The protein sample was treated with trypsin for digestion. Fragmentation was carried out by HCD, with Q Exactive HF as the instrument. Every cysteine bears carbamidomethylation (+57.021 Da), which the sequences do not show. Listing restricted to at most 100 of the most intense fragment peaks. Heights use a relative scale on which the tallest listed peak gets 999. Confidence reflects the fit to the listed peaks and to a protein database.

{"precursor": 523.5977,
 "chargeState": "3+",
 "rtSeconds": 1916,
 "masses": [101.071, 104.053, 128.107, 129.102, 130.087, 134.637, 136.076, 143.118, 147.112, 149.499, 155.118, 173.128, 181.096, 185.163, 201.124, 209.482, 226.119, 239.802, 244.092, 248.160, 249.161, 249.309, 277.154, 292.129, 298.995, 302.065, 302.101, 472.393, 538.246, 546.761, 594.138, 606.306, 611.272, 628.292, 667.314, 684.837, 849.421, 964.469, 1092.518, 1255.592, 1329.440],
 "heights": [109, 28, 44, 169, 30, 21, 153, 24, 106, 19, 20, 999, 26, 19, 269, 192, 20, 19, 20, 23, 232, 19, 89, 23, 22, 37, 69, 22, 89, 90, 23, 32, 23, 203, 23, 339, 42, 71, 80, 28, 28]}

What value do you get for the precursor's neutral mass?
It is 1567.771 Da, since (m/z − 1.00728) × 3 gives that value.

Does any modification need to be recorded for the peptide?
No, none.

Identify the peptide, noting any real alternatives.
TVIYQDDKETGATK
Probability: 99%
Also possible: n/a

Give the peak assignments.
{"y1": 147.112, "y2": 248.160, "y6": 606.306, "y8": 849.421, "y9": 964.469, "y11": 1255.592, "y11^2": 628.292, "y12^2": 684.837, "b2": 201.124, "b9": 1092.518, "b9^2": 546.761, "y1-H2O": 129.102, "y1-NH3": 130.087, "b9-NH3^2": 538.246, "a2": 173.128, "QD internal": 244.092, "IY-CO internal": 249.161, "IY internal": 277.154, "YQ internal": 292.129, "imm Q": 101.071, "imm Y": 136.076}

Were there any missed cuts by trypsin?
1 skipped, after K8.